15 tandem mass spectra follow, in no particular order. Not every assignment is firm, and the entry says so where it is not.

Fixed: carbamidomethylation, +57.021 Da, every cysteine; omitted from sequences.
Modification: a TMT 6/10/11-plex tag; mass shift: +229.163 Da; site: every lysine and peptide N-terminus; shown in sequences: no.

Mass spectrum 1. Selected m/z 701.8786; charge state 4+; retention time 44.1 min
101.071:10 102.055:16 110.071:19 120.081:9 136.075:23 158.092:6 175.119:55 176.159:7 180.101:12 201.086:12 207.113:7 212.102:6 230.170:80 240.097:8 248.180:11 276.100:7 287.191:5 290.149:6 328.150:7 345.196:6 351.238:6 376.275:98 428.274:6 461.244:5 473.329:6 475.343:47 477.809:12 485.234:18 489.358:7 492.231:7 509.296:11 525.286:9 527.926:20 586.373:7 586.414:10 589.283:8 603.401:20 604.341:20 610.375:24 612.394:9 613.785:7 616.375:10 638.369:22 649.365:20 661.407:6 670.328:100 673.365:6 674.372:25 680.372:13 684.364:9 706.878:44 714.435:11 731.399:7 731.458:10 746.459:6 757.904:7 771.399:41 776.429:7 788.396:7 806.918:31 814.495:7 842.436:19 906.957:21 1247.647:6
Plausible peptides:
  KNPGVGNGDDEAAELM[Oxidation]QQVK selected as M+1	0.99
Modifications: oxidation on M16
Calculated mass: 2802.4790 Da
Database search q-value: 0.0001
Protein: Microtubule-associated protein RP/EB family member 1 (Mapre1, Q61166)
Labelled peaks: [(101.071, "imm(Q)"), (102.055, "imm(E)"), (230.170, "whole tag"), (351.238, "b2²⁺"), (376.275, "y1"), (428.274, "b4²⁺"), (475.343, "y2"), (477.809, "b5²⁺"), (586.373, "y3-NH3"), (603.401, "y3"), (649.365, "b9²⁺"), (706.878, "b10²⁺"), (714.435, "y4-NH3"), (731.458, "y4"), (771.399, "b11²⁺"), (806.918, "b12²⁺"), (814.495, "y5-CH4SO"), (842.436, "b13²⁺"), (906.957, "b14²⁺")]

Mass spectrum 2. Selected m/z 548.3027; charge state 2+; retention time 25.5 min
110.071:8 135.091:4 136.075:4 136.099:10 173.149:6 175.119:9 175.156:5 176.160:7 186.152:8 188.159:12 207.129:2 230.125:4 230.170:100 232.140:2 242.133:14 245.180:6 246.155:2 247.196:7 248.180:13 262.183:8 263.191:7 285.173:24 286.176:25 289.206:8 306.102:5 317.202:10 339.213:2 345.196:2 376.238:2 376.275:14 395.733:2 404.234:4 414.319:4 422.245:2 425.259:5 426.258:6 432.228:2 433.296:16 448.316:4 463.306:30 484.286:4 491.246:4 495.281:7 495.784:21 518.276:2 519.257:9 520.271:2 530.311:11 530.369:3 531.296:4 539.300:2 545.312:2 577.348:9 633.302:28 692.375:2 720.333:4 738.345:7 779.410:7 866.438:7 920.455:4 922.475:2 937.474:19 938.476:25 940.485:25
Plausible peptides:
  SSN[Deamidated]GGSK	0.98
Modifications: deamidation on N3
Calculated mass: 1094.5973 Da
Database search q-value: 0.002
Protein: E3 ubiquitin-protein ligase UBR4 (Ubr4, A2AN08)
Labelled peaks: [(230.170, "whole tag"), (289.206, "a1"), (317.202, "b1"), (376.238, "a2"), (376.275, "y1"), (404.234, "b2"), (463.306, "y2"), (519.257, "b3"), (539.300, "precursor-H2O²⁺"), (577.348, "y4"), (633.302, "b5"), (692.375, "y5"), (720.333, "b6"), (779.410, "y6")]

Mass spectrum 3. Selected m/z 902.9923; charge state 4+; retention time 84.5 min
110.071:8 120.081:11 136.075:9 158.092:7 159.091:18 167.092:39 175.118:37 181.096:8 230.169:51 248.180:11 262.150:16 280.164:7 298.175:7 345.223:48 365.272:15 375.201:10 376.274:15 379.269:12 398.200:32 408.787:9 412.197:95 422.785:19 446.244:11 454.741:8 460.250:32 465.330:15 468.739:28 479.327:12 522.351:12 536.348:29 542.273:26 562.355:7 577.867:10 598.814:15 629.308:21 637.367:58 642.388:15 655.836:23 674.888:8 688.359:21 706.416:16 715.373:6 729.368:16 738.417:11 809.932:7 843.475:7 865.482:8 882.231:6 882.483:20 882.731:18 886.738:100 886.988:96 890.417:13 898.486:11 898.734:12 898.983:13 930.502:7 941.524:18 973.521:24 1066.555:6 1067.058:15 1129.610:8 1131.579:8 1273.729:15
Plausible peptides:
  KGISLNM[Oxidation]EQWSQLKEQISDIDDAVR selected as M+2	0.98
Modifications: oxidation on M7
Calculated mass: 3605.9332 Da
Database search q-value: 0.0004
Protein: Activated RNA polymerase II transcriptional coactivator p15 (Sub1, P11031)
Labelled peaks: [(158.092, "y1-NH3"), (159.091, "imm(W)"), (175.118, "y1"), (230.169, "whole tag"), (345.223, "y3"), (379.269, "b3²⁺"), (422.785, "b4²⁺"), (460.250, "y4"), (479.327, "b5²⁺"), (536.348, "b6²⁺"), (688.359, "y6"), (738.417, "b9²⁺"), (890.417, "y8"), (973.521, "y15²⁺"), (1066.555, "y16²⁺"), (1067.058, "y16²⁺ iso1")]

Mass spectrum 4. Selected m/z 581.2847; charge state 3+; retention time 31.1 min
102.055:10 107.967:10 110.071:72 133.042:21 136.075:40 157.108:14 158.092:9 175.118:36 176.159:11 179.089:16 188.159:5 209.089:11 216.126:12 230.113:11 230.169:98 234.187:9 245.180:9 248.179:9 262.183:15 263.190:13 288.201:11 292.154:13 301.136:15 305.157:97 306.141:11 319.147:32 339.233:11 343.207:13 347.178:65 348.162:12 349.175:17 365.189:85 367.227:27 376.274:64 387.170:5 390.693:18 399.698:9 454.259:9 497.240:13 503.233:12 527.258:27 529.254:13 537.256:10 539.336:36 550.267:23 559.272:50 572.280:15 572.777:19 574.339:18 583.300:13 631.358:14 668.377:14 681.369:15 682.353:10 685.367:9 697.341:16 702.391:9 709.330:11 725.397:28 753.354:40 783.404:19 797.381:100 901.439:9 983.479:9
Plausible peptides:
  HSENTCDEYK selected as M+1	0.90
Modifications: only the fixed ones
Calculated mass: 1739.8190 Da
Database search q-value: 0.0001
Protein: Histone-lysine N-methyltransferase SETD2 (Setd2, E9Q5F9)
Labelled peaks: [(102.055, "imm(E)"), (110.071, "imm(H)"), (133.042, "imm(C(cam))"), (136.075, "imm(Y)"), (230.169, "whole tag"), (292.154, "b3²⁺"), (339.233, "a1"), (349.175, "b4²⁺"), (367.227, "b1"), (376.274, "y1"), (390.693, "b5-H2O²⁺"), (399.698, "b5²⁺"), (454.259, "b2"), (539.336, "y2"), (583.300, "b3"), (668.377, "y3"), (697.341, "b4"), (783.404, "y4")]

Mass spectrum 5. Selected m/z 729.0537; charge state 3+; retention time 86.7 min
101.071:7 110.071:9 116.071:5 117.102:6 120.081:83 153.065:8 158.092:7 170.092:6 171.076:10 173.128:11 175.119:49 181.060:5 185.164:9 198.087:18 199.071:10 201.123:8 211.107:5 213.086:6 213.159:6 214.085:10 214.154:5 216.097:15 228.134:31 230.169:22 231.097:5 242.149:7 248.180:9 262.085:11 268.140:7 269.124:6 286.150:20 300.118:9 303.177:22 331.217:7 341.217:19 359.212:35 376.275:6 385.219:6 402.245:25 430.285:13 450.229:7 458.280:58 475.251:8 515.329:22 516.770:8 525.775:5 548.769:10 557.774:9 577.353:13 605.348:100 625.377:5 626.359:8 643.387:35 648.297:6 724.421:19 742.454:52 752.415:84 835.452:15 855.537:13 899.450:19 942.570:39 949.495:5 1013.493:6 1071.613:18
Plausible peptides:
  EVFFM[Oxidation]NTQ[Deamidated]SIVQLVQR	0.95
Modifications: oxidation on M5 and deamidation on Q8
Calculated mass: 2184.1452 Da
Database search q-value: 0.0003
Labelled peaks: [(101.071, "imm(Q)"), (120.081, "imm(F)"), (158.092, "y1-NH3"), (173.128, "internal SI-CO"), (175.119, "y1"), (185.164, "internal IV-CO"), (198.087, "internal NT-H2O"), (201.123, "internal SI"), (213.086, "internal TQ[Deamidated]-H2O"), (213.159, "internal IV"), (214.154, "internal QL-CO"), (216.097, "internal NT"), (228.134, "internal VQ"), (230.169, "whole tag"), (231.097, "internal TQ[Deamidated]"), (242.149, "internal QL"), (262.085, "internal M[Oxidation]N"), (286.150, "y2-NH3"), (303.177, "y2"), (331.217, "a1"), (341.217, "internal IVQ"), (359.212, "b1"), (385.219, "y3-NH3"), (402.245, "y3"), (430.285, "a2"), (458.280, "b2"), (515.329, "y4"), (577.353, "a3"), (605.348, "b3"), (626.359, "y5-NH3"), (643.387, "y5"), (724.421, "a4"), (742.454, "y6"), (752.415, "b4"), (835.452, "b5-CH4SO"), (855.537, "y7"), (899.450, "b5"), (942.570, "y8"), (949.495, "b6-CH4SO"), (1013.493, "b6"), (1071.613, "y9")]

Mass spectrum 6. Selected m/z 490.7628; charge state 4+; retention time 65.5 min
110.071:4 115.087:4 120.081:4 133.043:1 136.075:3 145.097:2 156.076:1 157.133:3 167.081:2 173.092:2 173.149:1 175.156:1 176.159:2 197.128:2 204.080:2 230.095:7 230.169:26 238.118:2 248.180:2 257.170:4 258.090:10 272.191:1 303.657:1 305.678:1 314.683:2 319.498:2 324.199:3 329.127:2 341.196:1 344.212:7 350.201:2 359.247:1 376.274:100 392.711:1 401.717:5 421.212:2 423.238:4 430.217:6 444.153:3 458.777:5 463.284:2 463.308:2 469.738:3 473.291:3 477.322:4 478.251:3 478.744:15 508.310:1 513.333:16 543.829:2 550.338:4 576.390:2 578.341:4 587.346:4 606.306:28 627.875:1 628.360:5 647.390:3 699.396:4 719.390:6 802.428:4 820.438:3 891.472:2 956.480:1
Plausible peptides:
  NFDLTAIPCAN[Deamidated]HK	0.99
Modifications: deamidation on N11
Calculated mass: 1959.0290 Da
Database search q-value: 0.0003
Protein: Acetyl-CoA carboxylase 1 (Acaca, Q5SWU9)
Labelled peaks: [(110.071, "imm(H)"), (120.081, "imm(F)"), (133.043, "imm(C(cam))"), (145.097, "internal TA-CO"), (173.092, "internal TA"), (230.095, "internal PC-CO"), (230.169, "whole tag"), (257.170, "y2²⁺"), (258.090, "internal PC"), (314.683, "y3²⁺"), (319.498, "y6³⁺"), (329.127, "internal PCA"), (344.212, "b1"), (350.201, "y4²⁺"), (359.247, "y1-NH3"), (376.274, "y1"), (430.217, "y5²⁺"), (444.153, "internal PCAN[Deamidated]"), (463.284, "a2"), (478.744, "y6²⁺"), (513.333, "y2"), (606.306, "b3"), (628.360, "y3"), (699.396, "y4"), (719.390, "b4"), (802.428, "b5-H2O"), (820.438, "b5"), (891.472, "b6"), (956.480, "y6")]

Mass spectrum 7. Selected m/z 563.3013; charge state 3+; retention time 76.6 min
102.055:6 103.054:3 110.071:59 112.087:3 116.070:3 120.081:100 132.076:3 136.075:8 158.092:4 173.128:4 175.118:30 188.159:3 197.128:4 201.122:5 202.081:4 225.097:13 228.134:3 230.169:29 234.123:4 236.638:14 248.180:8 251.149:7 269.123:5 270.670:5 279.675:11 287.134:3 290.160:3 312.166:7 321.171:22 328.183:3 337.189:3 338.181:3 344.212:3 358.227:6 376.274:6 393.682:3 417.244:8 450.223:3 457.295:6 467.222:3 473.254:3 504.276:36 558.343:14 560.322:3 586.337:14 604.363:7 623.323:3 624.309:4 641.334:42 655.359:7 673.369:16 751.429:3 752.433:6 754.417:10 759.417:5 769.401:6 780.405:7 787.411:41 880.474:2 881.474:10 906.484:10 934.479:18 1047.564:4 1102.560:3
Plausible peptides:
  QDSLNFIGEGK + a sodium ion in place of a proton (+21.982 Da) (site open)	0.80
  QDLSNFIGEGK plus a sodium ion in place of a proton (+21.982 Da), site not determined	0.10
Two adjacent residues could be the other way round.
Labelled peaks (best match): [(120.081, "imm(F)"), (173.128, "internal SL-CO"), (201.122, "internal SL"), (228.134, "internal LN"), (230.169, "whole tag"), (312.166, "y4-H2O²⁺"), (321.171, "y4²⁺"), (358.227, "b1"), (376.274, "y1"), (473.254, "b2"), (624.309, "y4-NH3"), (641.334, "y4"), (655.359, "b4-H2O"), (673.369, "b4"), (754.417, "y5"), (759.417, "a5"), (769.401, "b5-H2O"), (787.411, "b5"), (906.484, "a6"), (934.479, "b6"), (1047.564, "b7")]

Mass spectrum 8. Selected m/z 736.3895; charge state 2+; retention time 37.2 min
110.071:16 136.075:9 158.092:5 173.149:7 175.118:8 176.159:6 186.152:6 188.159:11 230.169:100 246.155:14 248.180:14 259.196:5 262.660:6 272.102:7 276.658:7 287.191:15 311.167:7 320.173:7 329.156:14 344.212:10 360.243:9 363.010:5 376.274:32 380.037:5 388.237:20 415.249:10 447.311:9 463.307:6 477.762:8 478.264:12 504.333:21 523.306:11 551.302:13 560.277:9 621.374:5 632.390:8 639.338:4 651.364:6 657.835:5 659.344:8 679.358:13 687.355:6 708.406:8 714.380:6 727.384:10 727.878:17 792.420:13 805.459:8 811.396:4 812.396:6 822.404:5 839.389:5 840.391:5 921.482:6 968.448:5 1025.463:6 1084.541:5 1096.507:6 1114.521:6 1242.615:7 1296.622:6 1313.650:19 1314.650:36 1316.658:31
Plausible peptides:
  GTYQCQGAK selected as M+1	0.99
Modifications: only the fixed ones
Calculated mass: 1469.7702 Da
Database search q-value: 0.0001
Protein: T-cell surface glycoprotein CD3 gamma chain (Cd3g, P11942)
Labelled peaks: [(136.075, "imm(Y)"), (230.169, "whole tag"), (259.196, "a1"), (287.191, "b1"), (360.243, "a2"), (376.274, "y1"), (388.237, "b2"), (447.311, "y2"), (504.333, "y3"), (523.306, "a3"), (551.302, "b3"), (632.390, "y4"), (651.364, "a4"), (679.358, "b4"), (792.420, "y5"), (811.396, "a5"), (812.396, "a5 iso1"), (839.389, "b5"), (840.391, "b5 iso1")]

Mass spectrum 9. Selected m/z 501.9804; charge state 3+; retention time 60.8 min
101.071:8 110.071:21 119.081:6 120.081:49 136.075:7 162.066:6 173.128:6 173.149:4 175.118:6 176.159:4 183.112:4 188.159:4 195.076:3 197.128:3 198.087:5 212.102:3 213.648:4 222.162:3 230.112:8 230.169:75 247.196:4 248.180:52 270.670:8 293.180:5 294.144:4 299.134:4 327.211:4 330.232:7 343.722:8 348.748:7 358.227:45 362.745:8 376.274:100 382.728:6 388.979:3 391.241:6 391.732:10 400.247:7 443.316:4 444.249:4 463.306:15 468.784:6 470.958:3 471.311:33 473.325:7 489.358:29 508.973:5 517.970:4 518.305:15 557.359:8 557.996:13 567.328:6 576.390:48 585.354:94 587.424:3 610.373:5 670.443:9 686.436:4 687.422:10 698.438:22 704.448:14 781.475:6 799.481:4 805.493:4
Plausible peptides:
  QLNITQSIK selected as M+1	0.99
Modifications: only the fixed ones
Calculated mass: 1501.9234 Da
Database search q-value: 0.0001
Protein: PHD finger protein 3 (Phf3, B2RQG2)
Labelled peaks: [(101.071, "imm(Q)"), (212.102, "internal TQ-H2O"), (230.112, "internal TQ"), (230.169, "whole tag"), (330.232, "a1"), (343.722, "y4-H2O²⁺"), (358.227, "b1"), (376.274, "y1"), (443.316, "a2"), (471.311, "b2"), (489.358, "y2"), (557.359, "a3"), (576.390, "y3"), (585.354, "b3"), (670.443, "a4"), (686.436, "y4-H2O"), (687.422, "y4-NH3"), (698.438, "b4"), (704.448, "y4"), (781.475, "b5-H2O"), (799.481, "b5"), (805.493, "y5")]

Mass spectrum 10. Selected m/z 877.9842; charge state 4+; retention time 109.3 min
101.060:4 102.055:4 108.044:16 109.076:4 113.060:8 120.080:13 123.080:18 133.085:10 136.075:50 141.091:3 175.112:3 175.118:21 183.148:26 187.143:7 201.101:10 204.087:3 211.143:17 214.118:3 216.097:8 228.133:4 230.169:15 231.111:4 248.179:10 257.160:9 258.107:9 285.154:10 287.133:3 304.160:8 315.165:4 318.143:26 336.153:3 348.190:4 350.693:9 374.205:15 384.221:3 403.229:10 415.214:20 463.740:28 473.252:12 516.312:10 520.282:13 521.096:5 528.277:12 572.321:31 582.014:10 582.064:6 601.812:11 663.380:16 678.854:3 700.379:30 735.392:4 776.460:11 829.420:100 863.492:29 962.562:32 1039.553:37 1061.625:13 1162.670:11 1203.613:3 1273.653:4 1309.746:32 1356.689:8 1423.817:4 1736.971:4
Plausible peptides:
  DAGVQEPIYATIGAGVVNTIFTVVSLFLVER selected as M+1	0.95
  DAGVQEPIYATIGAGVVN[Deamidated]TIFTVVSLFLVER	0.05
A deamidated peptide is hard to tell from a heavier isotope of the unmodified one.
Modifications: only the fixed ones
Calculated mass: 3506.9228 Da
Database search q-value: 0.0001
Protein: Solute carrier family 2, facilitated glucose transporter member 3 (Slc2a3, P32037)
Labelled peaks (best match): [(102.055, "imm(E)"), (120.080, "imm(F)"), (136.075, "imm(Y)"), (175.118, "y1"), (183.148, "internal PI-CO"), (211.143, "internal PI"), (214.118, "internal VN"), (216.097, "internal NT"), (228.133, "internal VQ"), (230.169, "whole tag"), (258.107, "internal QE"), (285.154, "internal GVQ"), (287.133, "y2-NH3"), (304.160, "y2"), (315.165, "internal VNT"), (318.143, "internal YAT-H2O"), (336.153, "internal YAT"), (348.190, "internal IYA"), (374.205, "internal PIY"), (403.229, "y3"), (473.252, "b3"), (516.312, "y4"), (572.321, "b4"), (663.380, "y5"), (700.379, "b5"), (776.460, "y6"), (829.420, "b6"), (863.492, "y7"), (962.562, "y8"), (1039.553, "b8"), (1061.625, "y9"), (1162.670, "y10"), (1273.653, "b10"), (1309.746, "y11"), (1356.689, "b11-H2O"), (1736.971, "y15")]

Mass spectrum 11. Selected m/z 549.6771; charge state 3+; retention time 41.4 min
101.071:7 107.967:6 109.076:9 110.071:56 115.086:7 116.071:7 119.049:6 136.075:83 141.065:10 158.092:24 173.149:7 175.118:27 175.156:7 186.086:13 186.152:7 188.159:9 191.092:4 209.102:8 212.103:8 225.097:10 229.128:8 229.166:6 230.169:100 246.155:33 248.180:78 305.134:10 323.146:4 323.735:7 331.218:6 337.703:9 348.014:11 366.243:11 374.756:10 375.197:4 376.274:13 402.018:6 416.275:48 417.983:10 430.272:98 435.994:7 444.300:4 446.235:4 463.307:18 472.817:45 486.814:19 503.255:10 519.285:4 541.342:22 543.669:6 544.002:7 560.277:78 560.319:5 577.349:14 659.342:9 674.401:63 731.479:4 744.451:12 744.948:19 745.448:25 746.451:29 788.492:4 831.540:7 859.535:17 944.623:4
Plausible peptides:
  SKGQIPNSK selected as M+1	0.99
Modifications: only the fixed ones
Calculated mass: 1645.0131 Da
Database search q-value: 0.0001
Protein: Transcription initiation factor TFIID subunit 11 (Taf11, Q99JX1)
Labelled peaks: [(101.071, "imm(Q)"), (230.169, "whole tag"), (337.703, "y4²⁺"), (366.243, "b3²⁺"), (376.274, "y1"), (430.272, "b4²⁺"), (463.307, "y2"), (486.814, "b5²⁺"), (543.669, "precursor-NH3³⁺"), (544.002, "precursor-NH3³⁺ iso1"), (560.319, "y3-NH3"), (577.349, "y3"), (674.401, "y4"), (731.479, "b3"), (831.540, "a4"), (859.535, "b4")]

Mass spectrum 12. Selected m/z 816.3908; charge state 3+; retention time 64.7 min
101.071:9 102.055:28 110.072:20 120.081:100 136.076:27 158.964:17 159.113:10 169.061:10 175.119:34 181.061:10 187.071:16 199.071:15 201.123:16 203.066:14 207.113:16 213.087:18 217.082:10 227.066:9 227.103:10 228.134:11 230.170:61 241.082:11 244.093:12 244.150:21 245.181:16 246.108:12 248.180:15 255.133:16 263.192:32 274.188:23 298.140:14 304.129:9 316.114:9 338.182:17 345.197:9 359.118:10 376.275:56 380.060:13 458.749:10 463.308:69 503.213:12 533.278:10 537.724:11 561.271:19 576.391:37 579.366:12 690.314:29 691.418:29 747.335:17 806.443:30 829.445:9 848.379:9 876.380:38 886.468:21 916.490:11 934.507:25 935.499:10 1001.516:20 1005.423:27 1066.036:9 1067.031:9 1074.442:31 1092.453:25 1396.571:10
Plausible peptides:
  DSEEGEESFSSVQDDLSK selected as M+1	0.99
Modifications: only the fixed ones
Calculated mass: 2445.1437 Da
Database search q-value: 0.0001
Protein: Replication factor C subunit 1 (Rfc1, P35601)
Labelled peaks: [(101.071, "imm(Q)"), (102.055, "imm(E)"), (120.081, "imm(F)"), (169.061, "internal EG-H2O"), (187.071, "internal EG"), (199.071, "internal SE-H2O"), (201.123, "internal LS"), (217.082, "internal SE"), (228.134, "internal VQ"), (230.170, "whole tag"), (244.093, "internal QD"), (316.114, "internal EEG"), (345.197, "b1"), (359.118, "internal QDD"), (376.275, "y1"), (458.749, "y6-H2O²⁺"), (463.308, "y2"), (533.278, "a3"), (561.271, "b3"), (576.391, "y3"), (690.314, "b4"), (691.418, "y4"), (747.335, "b5"), (806.443, "y5"), (848.379, "a6"), (876.380, "b6"), (916.490, "y6-H2O"), (934.507, "y6"), (1005.423, "b7"), (1074.442, "b8-H2O"), (1092.453, "b8")]

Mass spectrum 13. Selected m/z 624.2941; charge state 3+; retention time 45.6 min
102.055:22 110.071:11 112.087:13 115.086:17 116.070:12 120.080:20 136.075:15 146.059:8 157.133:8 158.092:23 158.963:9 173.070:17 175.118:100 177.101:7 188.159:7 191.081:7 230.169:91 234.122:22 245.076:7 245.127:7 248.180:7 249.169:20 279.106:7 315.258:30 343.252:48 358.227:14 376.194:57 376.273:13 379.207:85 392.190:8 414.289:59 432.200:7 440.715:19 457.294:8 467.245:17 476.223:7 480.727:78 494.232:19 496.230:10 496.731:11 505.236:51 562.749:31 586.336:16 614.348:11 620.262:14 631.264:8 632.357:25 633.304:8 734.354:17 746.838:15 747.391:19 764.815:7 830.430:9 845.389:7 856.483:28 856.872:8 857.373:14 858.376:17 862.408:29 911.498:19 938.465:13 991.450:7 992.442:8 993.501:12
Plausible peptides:
  IAW[Dioxidation]DDEETRDGFR	0.90
Modifications: dioxidation on W3
Calculated mass: 1869.8696 Da
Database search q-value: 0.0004
Protein: Propionyl-CoA carboxylase alpha chain, mitochondrial (Pcca, Q91ZA3)
Labelled peaks: [(102.055, "imm(E)"), (112.087, "imm(R-NH3)"), (120.080, "imm(F)"), (158.092, "y1-NH3"), (175.118, "y1"), (230.169, "whole tag"), (245.076, "internal DE"), (315.258, "a1"), (343.252, "b1"), (376.194, "y6²⁺"), (379.207, "y3"), (414.289, "b2"), (432.200, "y7-NH3²⁺"), (440.715, "y7²⁺"), (476.223, "y4-H2O"), (494.232, "y4"), (496.230, "y8-H2O²⁺"), (496.731, "y8-H2O²⁺ iso1"), (505.236, "y8²⁺"), (562.749, "y9²⁺"), (614.348, "b3-H2O"), (620.262, "y10²⁺"), (632.357, "b3"), (633.304, "y5-NH3"), (734.354, "y6-NH3"), (746.838, "b10²⁺"), (747.391, "b4"), (764.815, "y12²⁺"), (862.408, "b5"), (991.450, "b6"), (992.442, "y8-NH3")]

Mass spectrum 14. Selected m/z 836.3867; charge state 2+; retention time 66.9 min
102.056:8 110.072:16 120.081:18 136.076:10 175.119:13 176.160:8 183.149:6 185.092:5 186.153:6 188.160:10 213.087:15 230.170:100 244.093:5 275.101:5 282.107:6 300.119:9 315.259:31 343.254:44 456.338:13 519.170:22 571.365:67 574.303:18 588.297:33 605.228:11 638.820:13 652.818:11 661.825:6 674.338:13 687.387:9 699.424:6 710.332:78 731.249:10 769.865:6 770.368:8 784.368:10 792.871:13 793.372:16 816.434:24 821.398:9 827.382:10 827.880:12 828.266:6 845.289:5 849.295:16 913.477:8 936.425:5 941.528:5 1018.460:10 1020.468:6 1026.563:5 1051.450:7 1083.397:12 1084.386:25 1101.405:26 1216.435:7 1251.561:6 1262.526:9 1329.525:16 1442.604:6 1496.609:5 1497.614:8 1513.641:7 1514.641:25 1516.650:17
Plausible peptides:
  LLDQQNPDEDFS, carrying a sodium ion in place of a proton (+21.982 Da) at an undetermined site	0.90
Protein: Adapter molecule crk (Crk, Q64010)
Labelled peaks: [(102.056, "imm(E)"), (120.081, "imm(F)"), (230.170, "whole tag"), (315.259, "a1"), (343.254, "b1"), (456.338, "b2"), (519.170, "y4"), (571.365, "b3"), (699.424, "b4"), (731.249, "y6"), (827.382, "precursor-H2O²⁺"), (827.880, "precursor-NH3²⁺"), (828.266, "y7-NH3"), (845.289, "y7"), (941.528, "b6"), (1083.397, "y9-H2O"), (1084.386, "y9-NH3"), (1101.405, "y9"), (1216.435, "y10"), (1329.525, "y11")]

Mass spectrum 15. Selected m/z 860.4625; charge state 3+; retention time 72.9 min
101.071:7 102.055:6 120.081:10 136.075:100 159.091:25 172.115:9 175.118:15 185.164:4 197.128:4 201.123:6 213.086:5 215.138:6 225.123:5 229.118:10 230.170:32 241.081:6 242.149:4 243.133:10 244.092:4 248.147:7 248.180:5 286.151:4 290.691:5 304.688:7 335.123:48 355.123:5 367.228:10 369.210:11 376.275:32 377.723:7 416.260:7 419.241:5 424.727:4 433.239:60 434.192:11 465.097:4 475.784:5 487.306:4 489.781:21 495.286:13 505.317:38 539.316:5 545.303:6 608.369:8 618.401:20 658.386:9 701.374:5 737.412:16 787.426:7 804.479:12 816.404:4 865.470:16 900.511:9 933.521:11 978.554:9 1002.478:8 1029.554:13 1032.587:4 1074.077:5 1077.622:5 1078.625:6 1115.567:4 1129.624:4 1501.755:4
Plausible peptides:
  HQLEQLVEENVELELELQR selected as M+2	0.95
Modifications: only the fixed ones
Calculated mass: 2576.3649 Da
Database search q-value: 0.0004
Protein: Coiled-coil domain-containing protein 88B (Ccdc88b, Q4QRL3)
Labelled peaks: [(101.071, "imm(Q)"), (102.055, "imm(E)"), (175.118, "y1"), (230.170, "whole tag"), (248.147, "b2²⁺"), (286.151, "y2-NH3"), (304.688, "b3²⁺"), (367.228, "b1"), (369.210, "b4²⁺"), (416.260, "y3"), (424.727, "b5-NH3²⁺"), (433.239, "b5²⁺"), (489.781, "b6²⁺"), (495.286, "b2"), (539.316, "b7²⁺"), (545.303, "y4"), (608.369, "b3"), (658.386, "y5"), (737.412, "b4"), (787.426, "y6"), (865.470, "b5"), (900.511, "y7"), (978.554, "b6"), (1029.554, "y8"), (1077.622, "b7"), (1078.625, "b7 iso1")]

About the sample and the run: The material is from Mus musculus. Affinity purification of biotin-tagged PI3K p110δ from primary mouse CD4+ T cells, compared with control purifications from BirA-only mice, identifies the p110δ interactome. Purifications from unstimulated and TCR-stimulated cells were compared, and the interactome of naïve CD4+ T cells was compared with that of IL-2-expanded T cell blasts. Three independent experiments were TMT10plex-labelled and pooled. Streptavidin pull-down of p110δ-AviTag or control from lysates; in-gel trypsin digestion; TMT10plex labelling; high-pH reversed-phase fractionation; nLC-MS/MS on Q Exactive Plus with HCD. Conditions of this sample: material: CD4+ T cell blasts; extract: streptavidin affinity purification; mixed: p110δ-AviTag vs control pull-down, unstimulated vs TCR-stimulated. Proteolysis: trypsin. Precursors were fragmented using HCD; instrument: Q Exactive Plus.